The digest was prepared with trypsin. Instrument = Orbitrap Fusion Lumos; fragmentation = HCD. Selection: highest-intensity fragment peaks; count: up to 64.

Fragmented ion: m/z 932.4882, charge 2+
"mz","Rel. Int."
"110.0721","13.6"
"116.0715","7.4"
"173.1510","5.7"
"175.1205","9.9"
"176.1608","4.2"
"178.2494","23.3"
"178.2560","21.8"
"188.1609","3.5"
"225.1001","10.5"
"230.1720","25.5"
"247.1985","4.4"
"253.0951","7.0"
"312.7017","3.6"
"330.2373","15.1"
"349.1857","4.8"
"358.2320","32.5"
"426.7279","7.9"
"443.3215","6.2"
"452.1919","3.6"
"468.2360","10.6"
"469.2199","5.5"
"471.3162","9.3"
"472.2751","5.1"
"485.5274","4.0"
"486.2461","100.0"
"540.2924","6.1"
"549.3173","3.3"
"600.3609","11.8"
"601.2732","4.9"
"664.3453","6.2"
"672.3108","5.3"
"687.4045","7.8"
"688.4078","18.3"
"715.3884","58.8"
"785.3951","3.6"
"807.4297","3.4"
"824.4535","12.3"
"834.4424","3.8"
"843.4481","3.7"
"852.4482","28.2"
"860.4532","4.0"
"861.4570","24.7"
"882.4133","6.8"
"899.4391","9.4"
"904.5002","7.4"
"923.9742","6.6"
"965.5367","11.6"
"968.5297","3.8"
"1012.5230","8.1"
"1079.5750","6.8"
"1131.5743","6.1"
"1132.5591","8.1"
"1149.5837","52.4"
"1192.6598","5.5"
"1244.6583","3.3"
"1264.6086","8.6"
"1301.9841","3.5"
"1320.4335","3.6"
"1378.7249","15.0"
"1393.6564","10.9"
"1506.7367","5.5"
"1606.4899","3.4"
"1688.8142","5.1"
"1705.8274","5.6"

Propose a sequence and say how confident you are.
[TMT6plex]-QIEDHINLADHSSR
Estimated probability: 0.99

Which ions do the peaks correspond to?
486.2461: y(4)+
715.3884: b(4)+
1149.5837: y(10)+
358.2320: b(1)+
852.4482: b(5)+
230.1720: tag ion
330.2373: a(1)+
1378.7249: b(10)+
110.0721: imm. H
824.4535: a(5)+
600.3609: b(3)+
965.5367: b(6)+
1393.6564: y(12)+
468.2360: y(4)-H2O+
225.1001: internal HS
175.1205: y(1)+
899.4391: y(8)+
471.3162: b(2)+
1264.6086: y(11)+
1132.5591: y(10)-NH3+
1012.5230: y(9)+
253.0951: internal DH
882.4133: y(8)-NH3+
1079.5750: b(7)+
923.9742: precursor-NH3++
443.3215: a(2)+
1131.5743: y(10)-H2O+
540.2924: b(7)++
1192.6598: b(8)+
469.2199: y(4)-NH3+
1506.7367: y(13)+
672.3108: y(6)+
601.2732: y(5)+
349.1857: y(3)+
834.4424: b(5)-H2O+
785.3951: y(7)+

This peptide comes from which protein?
Methyl-accepting chemotaxis sensory transducer (Dhaf_4362, B8FVG5), residues 203 to 216.

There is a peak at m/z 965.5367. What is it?
The ion b(6)+ accounts for m/z 965.5367: the first 6 residues (QIEDHI), charge 1+.

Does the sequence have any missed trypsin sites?
No site was missed.